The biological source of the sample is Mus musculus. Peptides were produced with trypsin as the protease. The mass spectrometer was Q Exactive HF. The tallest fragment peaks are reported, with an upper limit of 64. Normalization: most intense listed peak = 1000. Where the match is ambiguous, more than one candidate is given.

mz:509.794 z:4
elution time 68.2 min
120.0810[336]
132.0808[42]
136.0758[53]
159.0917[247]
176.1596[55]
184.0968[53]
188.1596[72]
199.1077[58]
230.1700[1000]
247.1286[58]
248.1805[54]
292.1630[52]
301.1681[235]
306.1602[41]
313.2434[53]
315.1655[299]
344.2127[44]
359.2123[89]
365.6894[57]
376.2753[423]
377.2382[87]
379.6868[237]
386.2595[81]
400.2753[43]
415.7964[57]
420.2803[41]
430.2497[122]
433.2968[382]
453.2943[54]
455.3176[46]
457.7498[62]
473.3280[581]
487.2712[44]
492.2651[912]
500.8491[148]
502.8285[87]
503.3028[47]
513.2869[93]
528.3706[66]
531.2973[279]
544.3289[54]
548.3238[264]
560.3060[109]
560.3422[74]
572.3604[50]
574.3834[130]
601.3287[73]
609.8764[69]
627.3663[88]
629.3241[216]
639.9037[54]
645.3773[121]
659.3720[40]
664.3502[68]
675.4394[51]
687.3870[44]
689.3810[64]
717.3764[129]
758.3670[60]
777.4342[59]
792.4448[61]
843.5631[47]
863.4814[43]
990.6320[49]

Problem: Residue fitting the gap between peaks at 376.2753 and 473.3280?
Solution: Difference 97.0527, in line with proline (P) (residue mass 97.0528).

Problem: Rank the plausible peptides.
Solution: (tmt)-FDHEMFGLK(tmt)PK(tmt)
Estimated confidence: secure
Close rivals: none

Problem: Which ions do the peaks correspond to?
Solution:
  120.0810 imm. F
  230.1700 cleaved tag
  306.1602 b3-18^2
  315.1655 b3^2
  376.2753 y1
  377.2382 b1
  379.6868 b4^2
  415.7964 y3^2
  455.3176 y2-18
  473.3280 y2
  492.2651 b2
  500.8491 y5^2
  528.3706 int GLK(tmt)
  574.3834 y6^2
  601.3287 a3
  629.3241 b3
  639.9037 y7^2
  675.4394 int FGLK(tmt)
  758.3670 b4